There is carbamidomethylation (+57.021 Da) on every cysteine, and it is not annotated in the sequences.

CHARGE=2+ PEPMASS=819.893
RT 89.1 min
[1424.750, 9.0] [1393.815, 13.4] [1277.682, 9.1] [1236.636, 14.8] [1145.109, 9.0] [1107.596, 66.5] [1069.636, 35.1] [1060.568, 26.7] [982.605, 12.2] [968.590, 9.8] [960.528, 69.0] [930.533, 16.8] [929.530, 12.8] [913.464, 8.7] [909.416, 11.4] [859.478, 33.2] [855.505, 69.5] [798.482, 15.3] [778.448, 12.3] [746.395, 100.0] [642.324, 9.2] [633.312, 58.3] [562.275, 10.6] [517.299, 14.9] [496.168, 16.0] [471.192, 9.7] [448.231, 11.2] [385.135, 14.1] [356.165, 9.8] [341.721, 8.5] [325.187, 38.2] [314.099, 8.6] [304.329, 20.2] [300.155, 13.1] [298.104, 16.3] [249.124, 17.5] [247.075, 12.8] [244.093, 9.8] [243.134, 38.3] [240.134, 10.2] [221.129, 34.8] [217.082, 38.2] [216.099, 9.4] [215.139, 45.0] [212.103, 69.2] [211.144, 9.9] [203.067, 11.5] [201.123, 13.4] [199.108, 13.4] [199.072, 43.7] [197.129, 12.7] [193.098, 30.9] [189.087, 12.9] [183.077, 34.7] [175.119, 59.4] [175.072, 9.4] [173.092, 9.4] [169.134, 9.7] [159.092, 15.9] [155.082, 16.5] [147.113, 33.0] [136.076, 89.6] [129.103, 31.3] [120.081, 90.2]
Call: EADSEFTILANSWR
Assignment confidence: 0.99
Mods: none | Molecular formula: C72H107N19O25 | Intensity explained: 37% | Backbone bonds with an ion: 9 of 13 | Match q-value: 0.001 | Measured neutral mass: 1637.771 Da | Residues the ladder does not order: E1-S4, S12-W13
Assignments: y1 = 175.12, y3 = 448.23, y4 = 562.28, y5 = 633.31, y6 = 746.40, y7 = 859.48, y8 = 960.53, y9 = 1107.60, y10 = 1236.64, b2-H2O = 183.08, b3-H2O = 298.10, b4-H2O = 385.14, a2 = 173.09, immonium F = 120.08, immonium W = 159.09

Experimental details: The proteins underwent trypsin digestion. The peptides were measured on Q Exactive.